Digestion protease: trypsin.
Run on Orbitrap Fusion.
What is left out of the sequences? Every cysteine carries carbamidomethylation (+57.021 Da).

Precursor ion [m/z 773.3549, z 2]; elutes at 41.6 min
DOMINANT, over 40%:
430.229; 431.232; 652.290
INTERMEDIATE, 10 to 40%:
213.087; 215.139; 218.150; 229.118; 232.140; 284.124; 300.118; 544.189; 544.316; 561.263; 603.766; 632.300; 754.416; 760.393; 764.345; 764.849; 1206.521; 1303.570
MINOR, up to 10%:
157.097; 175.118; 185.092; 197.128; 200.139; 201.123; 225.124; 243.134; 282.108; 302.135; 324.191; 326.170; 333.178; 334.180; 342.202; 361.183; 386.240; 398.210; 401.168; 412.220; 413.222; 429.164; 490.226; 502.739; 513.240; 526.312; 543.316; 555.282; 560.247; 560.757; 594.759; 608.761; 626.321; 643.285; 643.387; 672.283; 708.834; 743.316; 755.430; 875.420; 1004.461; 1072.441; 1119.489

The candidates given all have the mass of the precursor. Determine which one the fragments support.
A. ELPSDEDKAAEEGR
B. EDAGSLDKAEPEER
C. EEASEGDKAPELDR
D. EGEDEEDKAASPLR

Select A (ELPSDEDKAAEEGR). The matched b and y ions number 18 for A, 2 for B, 2 for C and 3 for D.

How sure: 0.99
Assignments: 652.290 (y(12) 2+), 215.139 (a(2)), 1303.570 (y(12)), 632.300 (y(6)), 760.393 (y(7)), 764.849 (parent-NH3 2+), 561.263 (y(5)), 232.140 (y(2)), 764.345 (parent-H2O 2+), 603.766 (y(11) 2+), 1206.521 (y(11)), 544.189 (int. PSDED), 300.118 (int. PSD), 875.420 (y(8)), 361.183 (y(3)), 1004.461 (y(9)), 1119.489 (y(10)), 429.164 (int. PSDE), 643.285 (y(12)-H2O 2+), 185.092 (int. PS), 243.134 (b(2)), 175.118 (y(1)), 672.283 (int. PSDEDK), 490.226 (y(4)), 282.108 (int. PSD-H2O), 560.247 (y(10) 2+), 708.834 (y(13) 2+), 200.139 (int. KA), 157.097 (int. PS-CO), 225.124 (b(2)-H2O), 502.739 (y(9) 2+), 401.168 (int. AAEE), 594.759 (y(11)-H2O 2+)